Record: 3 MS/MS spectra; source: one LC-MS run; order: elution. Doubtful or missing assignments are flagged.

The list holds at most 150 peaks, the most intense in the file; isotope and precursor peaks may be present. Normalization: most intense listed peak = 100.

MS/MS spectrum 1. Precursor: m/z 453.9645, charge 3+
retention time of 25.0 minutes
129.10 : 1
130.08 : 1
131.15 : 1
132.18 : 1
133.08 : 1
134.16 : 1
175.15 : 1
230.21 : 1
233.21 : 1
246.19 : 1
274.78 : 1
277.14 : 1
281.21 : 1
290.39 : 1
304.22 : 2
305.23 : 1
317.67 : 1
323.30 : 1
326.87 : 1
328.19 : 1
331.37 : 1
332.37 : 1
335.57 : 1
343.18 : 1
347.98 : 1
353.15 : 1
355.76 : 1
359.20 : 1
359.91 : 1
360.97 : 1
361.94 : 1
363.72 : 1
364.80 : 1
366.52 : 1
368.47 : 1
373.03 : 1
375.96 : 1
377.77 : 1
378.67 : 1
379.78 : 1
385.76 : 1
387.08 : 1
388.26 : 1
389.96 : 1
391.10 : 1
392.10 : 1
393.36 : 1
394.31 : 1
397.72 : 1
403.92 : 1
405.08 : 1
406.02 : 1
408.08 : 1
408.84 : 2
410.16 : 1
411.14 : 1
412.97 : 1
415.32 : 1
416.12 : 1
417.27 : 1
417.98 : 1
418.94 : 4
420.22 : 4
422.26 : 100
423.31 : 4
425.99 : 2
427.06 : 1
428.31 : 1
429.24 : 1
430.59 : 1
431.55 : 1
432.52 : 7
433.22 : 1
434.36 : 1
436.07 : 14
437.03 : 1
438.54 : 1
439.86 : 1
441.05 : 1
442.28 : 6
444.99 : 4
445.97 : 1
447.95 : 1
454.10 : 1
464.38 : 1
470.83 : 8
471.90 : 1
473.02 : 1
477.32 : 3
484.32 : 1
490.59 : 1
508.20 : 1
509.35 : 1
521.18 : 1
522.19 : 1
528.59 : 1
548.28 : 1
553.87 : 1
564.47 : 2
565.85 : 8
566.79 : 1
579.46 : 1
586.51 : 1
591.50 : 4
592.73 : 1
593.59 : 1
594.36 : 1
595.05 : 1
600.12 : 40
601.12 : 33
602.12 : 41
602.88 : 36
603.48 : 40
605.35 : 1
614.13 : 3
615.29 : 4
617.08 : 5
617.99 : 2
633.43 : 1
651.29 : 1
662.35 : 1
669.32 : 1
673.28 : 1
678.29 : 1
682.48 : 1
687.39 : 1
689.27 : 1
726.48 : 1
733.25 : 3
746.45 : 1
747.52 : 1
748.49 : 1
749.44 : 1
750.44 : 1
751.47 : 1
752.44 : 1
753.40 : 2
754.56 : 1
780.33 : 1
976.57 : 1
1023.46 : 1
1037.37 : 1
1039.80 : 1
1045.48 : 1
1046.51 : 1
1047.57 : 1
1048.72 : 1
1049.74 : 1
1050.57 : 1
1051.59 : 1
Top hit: unidentified
Neutral mass: 1358.872 Da

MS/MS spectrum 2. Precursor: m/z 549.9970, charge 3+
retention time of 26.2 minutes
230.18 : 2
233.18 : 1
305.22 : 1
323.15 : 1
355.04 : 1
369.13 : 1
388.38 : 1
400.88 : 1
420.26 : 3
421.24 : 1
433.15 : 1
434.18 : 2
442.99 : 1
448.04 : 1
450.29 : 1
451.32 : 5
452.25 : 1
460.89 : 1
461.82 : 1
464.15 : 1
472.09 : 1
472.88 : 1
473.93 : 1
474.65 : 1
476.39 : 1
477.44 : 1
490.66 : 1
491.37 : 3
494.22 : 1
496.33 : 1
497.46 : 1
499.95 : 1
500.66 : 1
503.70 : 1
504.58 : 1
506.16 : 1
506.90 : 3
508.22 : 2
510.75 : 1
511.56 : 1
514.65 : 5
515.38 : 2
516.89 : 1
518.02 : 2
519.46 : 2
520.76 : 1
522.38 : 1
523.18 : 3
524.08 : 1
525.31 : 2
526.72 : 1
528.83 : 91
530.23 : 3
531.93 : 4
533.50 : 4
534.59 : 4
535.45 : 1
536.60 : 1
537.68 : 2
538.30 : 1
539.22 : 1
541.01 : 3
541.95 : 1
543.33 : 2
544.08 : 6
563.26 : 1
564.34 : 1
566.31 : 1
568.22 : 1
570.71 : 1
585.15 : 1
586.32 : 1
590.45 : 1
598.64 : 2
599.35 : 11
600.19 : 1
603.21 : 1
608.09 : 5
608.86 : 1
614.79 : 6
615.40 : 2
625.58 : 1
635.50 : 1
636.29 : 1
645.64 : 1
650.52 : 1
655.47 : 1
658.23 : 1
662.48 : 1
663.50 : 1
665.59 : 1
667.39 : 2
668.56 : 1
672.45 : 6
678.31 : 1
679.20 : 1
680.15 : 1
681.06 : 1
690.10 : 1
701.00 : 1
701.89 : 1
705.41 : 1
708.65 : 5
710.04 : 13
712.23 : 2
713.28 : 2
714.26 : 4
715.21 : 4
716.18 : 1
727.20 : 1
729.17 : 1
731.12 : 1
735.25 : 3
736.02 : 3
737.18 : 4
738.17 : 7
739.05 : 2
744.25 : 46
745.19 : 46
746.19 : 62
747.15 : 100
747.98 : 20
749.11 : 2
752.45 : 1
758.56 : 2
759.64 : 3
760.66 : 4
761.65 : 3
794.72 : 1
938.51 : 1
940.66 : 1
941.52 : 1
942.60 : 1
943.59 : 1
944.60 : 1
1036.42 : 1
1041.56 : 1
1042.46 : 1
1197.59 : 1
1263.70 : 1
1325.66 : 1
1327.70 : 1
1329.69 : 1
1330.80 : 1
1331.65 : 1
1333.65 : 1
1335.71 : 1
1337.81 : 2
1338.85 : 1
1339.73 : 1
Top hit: [+304.2071]-NIHGVSREK[+304.2071]
Match probability: 0.70
Other possibilities: nothing close
Neutral mass: 1646.969 Da
Marked peaks: 599.35 b8 2+, 544.08 precursor-H2O 3+, 451.32 y1, 452.25 y1 iso1

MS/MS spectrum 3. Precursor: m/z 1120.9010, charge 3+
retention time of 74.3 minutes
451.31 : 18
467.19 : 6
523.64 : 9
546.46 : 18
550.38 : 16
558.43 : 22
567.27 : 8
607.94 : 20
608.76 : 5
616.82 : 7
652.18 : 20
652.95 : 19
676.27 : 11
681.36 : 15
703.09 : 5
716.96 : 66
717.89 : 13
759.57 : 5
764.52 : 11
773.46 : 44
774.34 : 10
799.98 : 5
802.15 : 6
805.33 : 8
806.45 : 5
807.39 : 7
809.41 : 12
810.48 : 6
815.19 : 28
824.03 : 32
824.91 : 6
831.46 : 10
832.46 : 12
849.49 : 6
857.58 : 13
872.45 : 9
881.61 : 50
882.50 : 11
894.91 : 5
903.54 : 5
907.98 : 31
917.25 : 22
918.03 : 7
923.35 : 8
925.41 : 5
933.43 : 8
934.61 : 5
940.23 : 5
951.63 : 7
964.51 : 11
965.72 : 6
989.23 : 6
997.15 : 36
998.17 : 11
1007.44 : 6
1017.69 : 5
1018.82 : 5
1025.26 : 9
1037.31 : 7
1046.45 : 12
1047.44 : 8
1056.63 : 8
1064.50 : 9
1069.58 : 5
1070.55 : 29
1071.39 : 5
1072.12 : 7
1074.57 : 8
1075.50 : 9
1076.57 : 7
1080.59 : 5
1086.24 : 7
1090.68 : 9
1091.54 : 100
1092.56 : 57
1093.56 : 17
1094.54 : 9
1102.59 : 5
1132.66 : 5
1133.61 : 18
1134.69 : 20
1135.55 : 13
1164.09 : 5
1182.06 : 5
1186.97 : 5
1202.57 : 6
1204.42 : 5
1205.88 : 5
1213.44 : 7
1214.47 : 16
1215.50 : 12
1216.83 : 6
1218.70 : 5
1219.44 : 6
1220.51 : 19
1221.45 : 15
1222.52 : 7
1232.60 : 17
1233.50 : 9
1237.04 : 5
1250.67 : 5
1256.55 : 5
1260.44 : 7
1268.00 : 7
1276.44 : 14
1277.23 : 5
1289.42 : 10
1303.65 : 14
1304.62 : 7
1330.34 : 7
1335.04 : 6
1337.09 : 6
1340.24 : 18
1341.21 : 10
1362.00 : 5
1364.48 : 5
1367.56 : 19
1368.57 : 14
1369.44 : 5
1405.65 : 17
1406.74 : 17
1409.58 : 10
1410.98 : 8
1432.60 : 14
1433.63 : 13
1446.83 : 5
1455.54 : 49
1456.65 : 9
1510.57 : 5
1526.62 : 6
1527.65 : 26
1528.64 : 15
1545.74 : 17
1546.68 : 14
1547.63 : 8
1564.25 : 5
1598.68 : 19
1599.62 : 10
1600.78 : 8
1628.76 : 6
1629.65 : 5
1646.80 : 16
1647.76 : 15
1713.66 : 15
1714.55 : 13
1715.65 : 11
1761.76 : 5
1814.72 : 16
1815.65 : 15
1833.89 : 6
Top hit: no peptide assigned
Neutral mass: 3359.681 Da

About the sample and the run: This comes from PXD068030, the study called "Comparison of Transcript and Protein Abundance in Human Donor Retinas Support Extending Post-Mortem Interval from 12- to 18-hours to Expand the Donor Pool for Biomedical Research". The sample is from Homo sapiens. Conditions of this sample: material: retina (macular punch inferior to fovea); mixed in multiplex: post-mortem interval 12 h and 18 h, 7 donors; fraction: high pH fraction 25% acetonitrile. Protease: trypsin. Spectra were recorded on Orbitrap Eclipse using CID fragmentation. The fragment scans are low resolution (about ±0.5 m/z).